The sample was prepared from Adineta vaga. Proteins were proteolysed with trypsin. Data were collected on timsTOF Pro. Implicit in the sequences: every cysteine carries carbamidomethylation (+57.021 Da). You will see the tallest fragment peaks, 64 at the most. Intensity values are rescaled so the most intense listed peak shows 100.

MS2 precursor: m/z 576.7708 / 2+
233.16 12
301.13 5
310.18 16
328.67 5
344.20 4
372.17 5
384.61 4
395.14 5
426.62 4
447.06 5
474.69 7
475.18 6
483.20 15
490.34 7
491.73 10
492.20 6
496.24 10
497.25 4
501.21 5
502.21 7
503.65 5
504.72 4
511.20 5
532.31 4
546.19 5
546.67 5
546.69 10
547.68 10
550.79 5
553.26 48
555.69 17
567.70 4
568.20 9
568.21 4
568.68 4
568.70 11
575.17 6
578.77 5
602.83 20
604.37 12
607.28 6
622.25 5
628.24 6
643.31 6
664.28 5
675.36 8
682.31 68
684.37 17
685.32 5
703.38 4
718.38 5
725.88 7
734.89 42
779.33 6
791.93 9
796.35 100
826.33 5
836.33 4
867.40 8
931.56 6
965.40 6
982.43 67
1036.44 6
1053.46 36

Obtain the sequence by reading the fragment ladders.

For the precursor at m/z 576.7708 in charge state 2+, the neutral mass is 1151.527 Da.

Here is the y series, read from the C-terminus and starting from water plus a proton (19.018):
y2 310.18: +291.16 = a gap that could be K + Y
y ion 496.24: +186.06 = a gap that could be W, or A + D, or E + G
y ion 553.26: +57.02 = G
y ion 682.31: +129.05 = E
y ion 796.35: +114.04 = N
y ion 982.43: +186.08 = W
y ion 1053.46: +71.03 = A
End of the y ladder to MH+: 99.07 = V

That gives VAWNEG[186.06 Da][291.16 Da]; these steps do not settle the rest.

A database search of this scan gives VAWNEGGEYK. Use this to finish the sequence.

Gap 186.06 -> GE (186.064)
Gap 291.16 -> YK (291.158)
Its calculated mass is 1151.525 Da, and the precursor gives 1151.527.

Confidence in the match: 0.99
Fragment ions: y7 at 796.35, y6 at 682.31, y8 at 982.43, y5 at 553.26, y9 at 1053.46, y2 at 310.18, y8-17^2 at 483.20, y4 at 496.24, y8^2 at 491.73, y8-17 at 965.40, y9-17 at 1036.44, y7-17 at 779.33, internal AWN at 372.17, internal WN at 301.13, b8-17 at 826.33, y6-18 at 664.28